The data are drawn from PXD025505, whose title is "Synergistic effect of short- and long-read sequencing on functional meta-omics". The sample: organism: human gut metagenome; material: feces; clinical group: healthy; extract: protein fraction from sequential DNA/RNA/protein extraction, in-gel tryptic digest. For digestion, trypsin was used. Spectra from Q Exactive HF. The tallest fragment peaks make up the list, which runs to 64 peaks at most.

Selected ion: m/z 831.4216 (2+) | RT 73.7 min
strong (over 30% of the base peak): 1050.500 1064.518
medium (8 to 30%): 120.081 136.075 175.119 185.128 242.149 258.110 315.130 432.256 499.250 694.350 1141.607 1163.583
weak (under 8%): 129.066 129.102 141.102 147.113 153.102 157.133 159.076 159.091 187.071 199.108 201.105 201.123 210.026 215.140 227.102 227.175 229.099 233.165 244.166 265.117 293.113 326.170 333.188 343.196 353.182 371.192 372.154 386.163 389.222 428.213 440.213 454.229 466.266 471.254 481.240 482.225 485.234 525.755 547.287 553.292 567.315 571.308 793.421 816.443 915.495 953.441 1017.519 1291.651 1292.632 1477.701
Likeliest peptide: IAGENLPC[Propionamide]VFDVSAR (moderate)
Precursor neutral mass: 1660.829 Da
Assigned peaks: 120.081 [imm F], 157.133 [a2], 175.119 [y1], 185.128 [b2], 242.149 [b3], 258.110 [int. AGE], 333.188 [y3], 343.196 [a4], 353.182 [b4-H2O], 371.192 [b4], 432.256 [y4], 454.229 [int. ENLP], 485.234 [b5], 547.287 [y5], 694.350 [y6], 793.421 [y7], 1064.518 [y9], 1291.651 [y11], 1477.701 [y13]